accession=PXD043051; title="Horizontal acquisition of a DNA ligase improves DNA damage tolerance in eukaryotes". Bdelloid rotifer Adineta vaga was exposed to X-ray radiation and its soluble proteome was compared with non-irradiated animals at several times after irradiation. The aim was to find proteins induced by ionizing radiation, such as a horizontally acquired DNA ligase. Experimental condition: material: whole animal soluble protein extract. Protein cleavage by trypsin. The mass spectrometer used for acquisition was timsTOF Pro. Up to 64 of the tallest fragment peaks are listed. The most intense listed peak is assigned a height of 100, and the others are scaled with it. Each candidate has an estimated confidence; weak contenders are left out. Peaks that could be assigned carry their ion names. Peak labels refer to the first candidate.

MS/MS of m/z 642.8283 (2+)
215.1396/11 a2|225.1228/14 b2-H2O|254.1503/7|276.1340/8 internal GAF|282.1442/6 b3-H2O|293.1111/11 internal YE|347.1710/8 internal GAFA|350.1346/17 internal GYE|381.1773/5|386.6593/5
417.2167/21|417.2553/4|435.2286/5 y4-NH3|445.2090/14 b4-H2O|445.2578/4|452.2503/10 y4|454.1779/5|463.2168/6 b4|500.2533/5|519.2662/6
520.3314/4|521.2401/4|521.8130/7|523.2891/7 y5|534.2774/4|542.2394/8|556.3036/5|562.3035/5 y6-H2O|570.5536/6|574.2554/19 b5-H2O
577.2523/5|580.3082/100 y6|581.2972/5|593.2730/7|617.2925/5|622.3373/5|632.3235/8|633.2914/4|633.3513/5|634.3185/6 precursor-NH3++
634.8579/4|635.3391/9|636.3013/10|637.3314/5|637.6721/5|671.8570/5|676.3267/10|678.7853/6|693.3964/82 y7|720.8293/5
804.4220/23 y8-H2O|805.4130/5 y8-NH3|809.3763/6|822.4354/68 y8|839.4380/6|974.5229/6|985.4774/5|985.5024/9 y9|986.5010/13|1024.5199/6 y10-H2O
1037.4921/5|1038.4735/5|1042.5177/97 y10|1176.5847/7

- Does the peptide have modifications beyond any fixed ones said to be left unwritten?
  No, none to report.

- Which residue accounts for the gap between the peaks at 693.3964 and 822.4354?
  The peaks are 129.0390 apart, matching glutamate (E) with residue mass 129.0426.

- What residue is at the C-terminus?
  It is lysine (K).

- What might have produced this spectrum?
  EIGYEIGAFASK, almost certain